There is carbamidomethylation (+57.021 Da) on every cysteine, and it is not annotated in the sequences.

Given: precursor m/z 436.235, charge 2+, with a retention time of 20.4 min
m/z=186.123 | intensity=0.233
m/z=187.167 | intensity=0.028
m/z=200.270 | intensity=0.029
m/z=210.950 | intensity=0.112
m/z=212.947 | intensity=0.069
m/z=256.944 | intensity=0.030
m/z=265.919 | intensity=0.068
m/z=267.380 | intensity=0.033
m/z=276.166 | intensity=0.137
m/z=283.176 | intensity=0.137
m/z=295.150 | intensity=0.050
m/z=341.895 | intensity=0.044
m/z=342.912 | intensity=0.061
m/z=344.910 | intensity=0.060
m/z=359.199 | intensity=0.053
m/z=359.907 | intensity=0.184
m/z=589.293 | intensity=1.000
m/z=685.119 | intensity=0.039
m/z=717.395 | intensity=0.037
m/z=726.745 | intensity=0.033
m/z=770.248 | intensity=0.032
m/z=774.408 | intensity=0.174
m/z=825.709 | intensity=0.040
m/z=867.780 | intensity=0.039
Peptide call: PGKPSETR [98%]
Monoisotopic mass: 870.4559 Da; Bonds covered: 4 of 7; Protein: Uncharacterized protein (CTHT_0014760, G0S1T6); Species: Chaetomium thermophilum; Residues whose order the peaks leave open: P4-E6, T7-R8
What each peak is:
276.17,y(2)+
589.29,y(5)+
295.15,y(5)++
717.40,y(6)+
359.20,y(6)++
774.41,y(7)+
283.18,b(3)+
186.12,int. GK

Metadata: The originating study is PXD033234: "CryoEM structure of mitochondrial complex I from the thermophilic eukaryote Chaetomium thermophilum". Taxonomy: Thermochaetoides thermophila. Recorded for this sample: material: purified mitochondrial complex I. Enzymatic digestion was performed using trypsin. Note that the data were acquired on Orbitrap Fusion Lumos with HCD fragmentation.